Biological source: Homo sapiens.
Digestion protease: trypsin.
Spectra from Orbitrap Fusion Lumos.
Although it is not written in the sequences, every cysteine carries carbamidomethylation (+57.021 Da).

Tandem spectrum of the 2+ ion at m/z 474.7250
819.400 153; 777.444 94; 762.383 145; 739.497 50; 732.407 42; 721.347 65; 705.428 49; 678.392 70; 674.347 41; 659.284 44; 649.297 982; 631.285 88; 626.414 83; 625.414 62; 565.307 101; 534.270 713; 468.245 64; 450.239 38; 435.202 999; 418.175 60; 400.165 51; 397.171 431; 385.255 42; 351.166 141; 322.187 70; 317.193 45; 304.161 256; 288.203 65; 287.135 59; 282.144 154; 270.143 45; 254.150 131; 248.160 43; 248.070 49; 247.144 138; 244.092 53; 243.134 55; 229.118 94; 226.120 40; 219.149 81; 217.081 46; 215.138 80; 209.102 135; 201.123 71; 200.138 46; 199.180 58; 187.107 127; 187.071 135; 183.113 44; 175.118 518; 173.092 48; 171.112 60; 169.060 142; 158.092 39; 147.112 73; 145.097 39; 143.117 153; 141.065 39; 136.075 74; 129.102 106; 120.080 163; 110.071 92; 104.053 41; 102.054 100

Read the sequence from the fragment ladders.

For precursor m/z 474.7250 and charge 2+: neutral mass 947.435 Da.

Beginning at water plus a proton (19.018), read the y ions from the C-terminus:
y1 175.118: +156.100 = R
y2 304.161: +129.043 = E
y3 435.202: +131.041 = M
y4 534.270: +99.068 = V
y5 649.297: +115.027 = D
y6 762.383: +113.086 = L/I
y7 819.400: +57.017 = G
MH+ exceeds the last y ion by 129.04, corresponding to E

The matching sequence is EGLDVMER, which has a calculated mass of 947.438 Da. Telling L from I takes more than these masses.

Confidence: 99%
Ions assigned: 102.054 a1; 104.053 imm M; 143.117 int GL-CO; 158.092 y1-NH3; 169.060 b2-H2O; 171.112 int GL; 175.118 y1; 187.071 b2; 201.123 int LD-CO; 229.118 int LD; 282.144 b3-H2O; 287.135 y2-NH3; 304.161 y2; 397.171 b4-H2O; 418.175 y3-NH3; 435.202 y3; 534.270 y4; 631.285 y5-H2O; 649.297 y5; 762.383 y6; 819.400 y7